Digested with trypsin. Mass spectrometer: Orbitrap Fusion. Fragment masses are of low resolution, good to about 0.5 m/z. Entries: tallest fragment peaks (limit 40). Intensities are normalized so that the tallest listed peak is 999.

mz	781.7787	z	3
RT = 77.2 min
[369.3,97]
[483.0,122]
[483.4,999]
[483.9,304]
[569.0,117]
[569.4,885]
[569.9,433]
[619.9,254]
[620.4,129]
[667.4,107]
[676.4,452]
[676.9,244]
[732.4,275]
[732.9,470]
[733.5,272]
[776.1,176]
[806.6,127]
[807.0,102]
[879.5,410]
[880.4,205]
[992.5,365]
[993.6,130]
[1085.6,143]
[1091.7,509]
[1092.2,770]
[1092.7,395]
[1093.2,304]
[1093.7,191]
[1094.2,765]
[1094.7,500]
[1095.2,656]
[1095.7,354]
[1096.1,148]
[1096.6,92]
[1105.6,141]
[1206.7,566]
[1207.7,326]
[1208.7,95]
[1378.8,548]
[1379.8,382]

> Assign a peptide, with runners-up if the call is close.
#1 [TMTpro]-K[TMTpro]IDGDTIIFSNVQER, probability 99%

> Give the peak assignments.
369.3,b1 2+
483.4,b3 2+
569.4,b5 2+
619.9,b6 2+
667.4,b7-H2O 2+
676.4,b7 2+
732.4,y6
732.9,b8 2+
776.1,precursor-H2O 3+
806.6,b9 2+
879.5,y7
880.4,y7 13C
992.5,y8
993.6,y8 13C
1105.6,y9
1206.7,y10
1207.7,y10 13C
1378.8,y12
1379.8,y12 13C

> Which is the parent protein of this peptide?
Neuronal cell adhesion molecule (NRCAM, F6V7H4), residues 411 to 425.

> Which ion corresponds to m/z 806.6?
m/z 806.6, ion b9 2+, the first 9 residues (KIDGDTIIF), charge 2+.

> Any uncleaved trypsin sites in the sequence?
Yes: after K1 (1 in all).

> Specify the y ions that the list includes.
y6, y7, y8, y9, y10 and y12.